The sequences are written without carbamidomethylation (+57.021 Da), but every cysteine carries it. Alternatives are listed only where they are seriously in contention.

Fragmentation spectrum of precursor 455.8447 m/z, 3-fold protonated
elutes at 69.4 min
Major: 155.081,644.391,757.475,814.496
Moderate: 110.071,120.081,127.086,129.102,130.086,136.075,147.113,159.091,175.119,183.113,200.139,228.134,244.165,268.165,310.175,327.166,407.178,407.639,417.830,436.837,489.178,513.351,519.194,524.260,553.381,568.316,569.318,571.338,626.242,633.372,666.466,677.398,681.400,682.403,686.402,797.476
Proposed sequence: GGDVSVCEWYR, carrying a calcium ion in place of two protons (+37.947 Da) at an undetermined site - 40%
Neutral mass: 1364.512 Da
Explained peaks: 175.119 [y1+] | 524.260 [y3+] | 519.194 [y7++] | 626.242 [y9++] | 417.830 [y9+++] | 436.837 [y10+++] | 136.075 [immonium Y] | 159.091 [immonium W]

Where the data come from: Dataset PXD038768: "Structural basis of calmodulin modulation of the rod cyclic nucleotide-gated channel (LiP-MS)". Source species: Bos taurus. Sample details: material: rod outer segment membranes. The protease used was trypsin. Precursors were fragmented using HCD; instrument: Orbitrap Exploris 480.